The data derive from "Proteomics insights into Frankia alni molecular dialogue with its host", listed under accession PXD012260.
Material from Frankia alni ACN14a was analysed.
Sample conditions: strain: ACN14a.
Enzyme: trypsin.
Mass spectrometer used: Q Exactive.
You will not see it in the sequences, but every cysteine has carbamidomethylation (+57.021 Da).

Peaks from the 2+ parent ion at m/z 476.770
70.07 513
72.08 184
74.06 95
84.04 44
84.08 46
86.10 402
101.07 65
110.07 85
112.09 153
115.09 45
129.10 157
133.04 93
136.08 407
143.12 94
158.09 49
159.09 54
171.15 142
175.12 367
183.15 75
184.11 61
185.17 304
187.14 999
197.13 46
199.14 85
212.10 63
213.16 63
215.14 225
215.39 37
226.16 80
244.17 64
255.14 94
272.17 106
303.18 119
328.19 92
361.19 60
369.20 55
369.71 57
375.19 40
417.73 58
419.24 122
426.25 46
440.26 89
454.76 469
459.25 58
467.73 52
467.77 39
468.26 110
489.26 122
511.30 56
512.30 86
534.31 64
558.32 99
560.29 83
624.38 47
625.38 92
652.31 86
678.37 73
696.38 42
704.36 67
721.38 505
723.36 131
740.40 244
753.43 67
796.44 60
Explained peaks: y1 = 175.12, y2 = 272.17, y3 = 419.24, y5++ = 369.71, y6++ = 426.25, b2 = 215.14, b4 = 534.31, y1-NH3 = 158.09, y2-NH3 = 255.14, y4-NH3 = 558.32, y5-NH3 = 721.38, y5-NH3++ = 361.19, y6-NH3++ = 417.73, b2-H2O = 197.13, a1 = 74.06, a2 = 187.14, precursor-H2O++ = 467.77, precursor-NH3++ = 468.26, Imm-P = 70.07, Imm-L/I = 86.10, Imm-R-NH3 = 112.09, Imm-Y = 136.08
Ranked matches:
* TLYRFPR - 0.99
Share of listed intensity explained: 53%
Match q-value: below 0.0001
Species: Frankia alni
Order taken from the database: Y3-R4
Likely co-fragmented peptide: VVEIAPAPR/2 at m/z 476.28, with b2 = 199.14, b3 = 328.19, y4 = 440.26, y5 = 511.30, y7 = 753.43